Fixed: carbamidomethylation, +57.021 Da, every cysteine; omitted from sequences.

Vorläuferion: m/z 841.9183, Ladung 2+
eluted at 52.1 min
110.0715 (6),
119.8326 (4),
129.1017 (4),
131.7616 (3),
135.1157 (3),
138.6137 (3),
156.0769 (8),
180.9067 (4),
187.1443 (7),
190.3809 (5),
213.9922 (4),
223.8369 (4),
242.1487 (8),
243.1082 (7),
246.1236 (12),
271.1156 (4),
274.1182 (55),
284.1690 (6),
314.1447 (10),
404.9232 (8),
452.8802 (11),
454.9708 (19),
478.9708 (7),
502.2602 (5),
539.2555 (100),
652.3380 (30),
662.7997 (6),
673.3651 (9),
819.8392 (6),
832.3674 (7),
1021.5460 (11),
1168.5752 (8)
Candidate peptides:
1. SWIQM(ox)LQQLPQASH: 0.99
Molecular formula: C74H115N21O22S
Monoisotopic mass: 1681.8246 Da
Mass error: -1.5 ppm
Explained intensity: 67%
Cleavages seen: 8 of 13
Taxon: Homo sapiens
Precursor neutral mass: 1681.822 Da
Stretches of unproven order: S1-W2, I3-Q4, L6-Q8, P10-Q11
Ions assigned:
immonium H 110.0715
y1+ 156.0769
int. IQ 242.1487
y2+ 243.1082
a2+ 246.1236
b2+ 274.1182
y3+ 314.1447
y5+ 539.2555
y6+ 652.3380
y9+ 1021.5460
y10+ 1168.5752

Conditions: The analysed material came from Homo sapiens. Dissociation method: HCD.